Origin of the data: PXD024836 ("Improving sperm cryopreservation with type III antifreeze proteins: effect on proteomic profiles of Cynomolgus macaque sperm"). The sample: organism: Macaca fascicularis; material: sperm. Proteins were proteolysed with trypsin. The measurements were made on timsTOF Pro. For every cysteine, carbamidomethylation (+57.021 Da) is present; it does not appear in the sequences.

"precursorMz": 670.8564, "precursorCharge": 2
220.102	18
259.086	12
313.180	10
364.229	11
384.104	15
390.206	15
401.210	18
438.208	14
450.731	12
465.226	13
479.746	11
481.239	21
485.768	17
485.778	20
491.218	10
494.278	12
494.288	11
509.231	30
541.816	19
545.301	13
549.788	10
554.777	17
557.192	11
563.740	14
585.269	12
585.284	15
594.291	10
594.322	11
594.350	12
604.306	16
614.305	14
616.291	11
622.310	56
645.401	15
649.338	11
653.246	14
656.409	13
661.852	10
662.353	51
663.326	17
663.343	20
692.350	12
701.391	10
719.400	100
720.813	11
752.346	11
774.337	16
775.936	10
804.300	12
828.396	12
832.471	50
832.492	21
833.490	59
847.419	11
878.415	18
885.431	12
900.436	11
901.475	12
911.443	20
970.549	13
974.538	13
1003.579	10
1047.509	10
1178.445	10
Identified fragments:
| m/z | ion |
|---|---|
| 259.086 | b2 |
| 364.229 | internal IHL |
| 491.218 | b4-H2O |
| 494.288 | y4 |
| 509.231 | b4 |
| 541.816 | y9²⁺ |
| 604.306 | b5-H2O |
| 622.310 | b5 |
| 661.852 | precursor-H2O²⁺ |
| 662.353 | precursor-NH3²⁺ |
| 701.391 | y6-H2O |
| 719.400 | y6 |
| 832.492 | y7 |
| 847.419 | b7 |
Top hit: EEIHLPQFSLK
Chance of being right: 70%